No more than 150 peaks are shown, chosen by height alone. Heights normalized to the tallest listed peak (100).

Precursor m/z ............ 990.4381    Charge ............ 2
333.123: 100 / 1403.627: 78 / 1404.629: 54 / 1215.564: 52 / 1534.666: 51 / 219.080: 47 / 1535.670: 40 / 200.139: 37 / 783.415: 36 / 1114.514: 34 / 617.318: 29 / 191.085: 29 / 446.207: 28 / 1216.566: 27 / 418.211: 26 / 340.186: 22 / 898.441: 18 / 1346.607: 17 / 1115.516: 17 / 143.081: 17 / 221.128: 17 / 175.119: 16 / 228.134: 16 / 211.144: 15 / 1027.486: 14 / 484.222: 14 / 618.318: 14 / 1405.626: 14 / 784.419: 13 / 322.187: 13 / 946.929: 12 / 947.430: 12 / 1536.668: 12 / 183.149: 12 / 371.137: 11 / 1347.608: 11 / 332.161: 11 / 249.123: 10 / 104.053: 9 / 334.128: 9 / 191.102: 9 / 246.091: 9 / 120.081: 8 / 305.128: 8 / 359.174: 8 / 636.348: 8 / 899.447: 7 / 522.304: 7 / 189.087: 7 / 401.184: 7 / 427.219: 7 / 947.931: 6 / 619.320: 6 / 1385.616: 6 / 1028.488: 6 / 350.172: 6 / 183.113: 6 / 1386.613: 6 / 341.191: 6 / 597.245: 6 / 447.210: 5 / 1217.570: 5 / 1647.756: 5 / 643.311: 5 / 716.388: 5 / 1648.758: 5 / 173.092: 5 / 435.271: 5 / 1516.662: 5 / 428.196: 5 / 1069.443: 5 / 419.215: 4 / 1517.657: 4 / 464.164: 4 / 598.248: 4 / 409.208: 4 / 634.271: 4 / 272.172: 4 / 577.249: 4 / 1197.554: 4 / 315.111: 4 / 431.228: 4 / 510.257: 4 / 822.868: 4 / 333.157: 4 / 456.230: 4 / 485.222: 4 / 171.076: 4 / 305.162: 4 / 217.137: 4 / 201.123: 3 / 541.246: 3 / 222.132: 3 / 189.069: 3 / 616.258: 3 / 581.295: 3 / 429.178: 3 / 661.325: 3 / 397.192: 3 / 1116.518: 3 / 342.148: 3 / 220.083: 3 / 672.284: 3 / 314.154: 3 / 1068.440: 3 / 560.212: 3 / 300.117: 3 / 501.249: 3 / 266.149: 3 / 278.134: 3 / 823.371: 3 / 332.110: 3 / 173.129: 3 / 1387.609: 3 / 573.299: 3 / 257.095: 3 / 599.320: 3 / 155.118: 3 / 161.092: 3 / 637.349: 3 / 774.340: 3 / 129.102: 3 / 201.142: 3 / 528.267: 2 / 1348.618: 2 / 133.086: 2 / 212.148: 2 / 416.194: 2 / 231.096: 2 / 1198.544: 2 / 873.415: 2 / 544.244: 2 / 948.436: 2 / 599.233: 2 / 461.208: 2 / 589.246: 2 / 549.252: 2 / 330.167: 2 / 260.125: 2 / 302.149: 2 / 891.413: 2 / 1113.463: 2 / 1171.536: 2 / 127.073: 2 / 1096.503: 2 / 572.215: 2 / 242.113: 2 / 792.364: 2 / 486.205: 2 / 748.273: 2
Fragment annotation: y1 +R at 175.119; y2 +F at 322.187; y3 +I at 435.271; y4 +S at 522.304; y5 +N at 636.348; y6 +F at 783.415; y7 +D at 898.441; y8 +E at 1027.486; y9 +S at 1114.514; y10 +T at 1215.564; y11 +M at 1346.607; y12 +G at 1403.627; y13 +M at 1534.666; y14 +I at 1647.756; y16(2+) +MN at 946.929; b2 +SM at 219.080; b3 +N at 333.123; b4 +I at 446.207; b5 +M at 577.249; b6 +G at 634.271; y2-NH3 at 305.162; y9-H2O at 1096.503; y9-NH3(2+) at 549.252; y10-H2O at 1197.554; y12-H2O at 1385.616; y13-H2O at 1516.662; b3-H2O at 315.111; b4-H2O at 428.196; b4-NH3 at 429.178; b6-H2O at 616.258; a2 at 191.085; a3 at 305.128; a4 at 418.211; int. TS-CO at 161.092; int. TS-H2O at 171.076; int. SI-CO at 173.129; int. SI-H2O at 183.113; int. MG at 189.069; int. TS at 189.087; int. NI-CO at 200.139; int. SI at 201.123; int. NI at 228.134; int. MN at 246.091; int. SED at 332.110; int. MNI at 359.174; int. NIMG at 416.194; M immonium at 104.053; F immonium at 120.081; int. NI-CO 13C at 201.142; b2 13C at 220.083; b3 13C at 334.128; a4 13C at 419.215; b4 13C at 447.210; y5 13C at 637.349; y6 13C at 784.419; y7 13C at 899.447; y16(2+) 13C at 947.430; y16(2+) 13C2 at 947.931; y16(2+) 13C3 at 948.436; y8 13C at 1028.488; y9 13C at 1115.516; y9 13C2 at 1116.518; y10 13C at 1216.566; y10 13C2 at 1217.570; y11 13C at 1347.608; y11 13C2 at 1348.618; y12-H2O 13C at 1386.613; y12-H2O 13C2 at 1387.609; y12 13C at 1404.629; y12 13C2 at 1405.626; y13-H2O 13C at 1517.657; y13 13C at 1535.670; y13 13C2 at 1536.668; y14 13C at 1648.758
Hits:
1. SMNIMGMTSEDFNSIFR	0.99
Mods: none | Chemical formula: C83H130N22O28S3 | Calculated monoisotopic mass: 1978.8587 Da | Mass error: +1.5 ppm | Explained intensity: 73% | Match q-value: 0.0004 | Order taken from the database: none

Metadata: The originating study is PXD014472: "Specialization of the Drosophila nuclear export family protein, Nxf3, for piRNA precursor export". The sample is from Drosophila melanogaster. Ovaries from about 100 w1118 flies lysed in RIPA buffer, Nxf3 immunoprecipitated with an antibody on protein A/G magnetic beads, trypsin-digested on beads, analysed on a Q Exactive HF and searched with SequestHT in Proteome Discoverer 2.2. The protease used was trypsin. Precursors were fragmented using HCD; instrument: Q Exactive HF.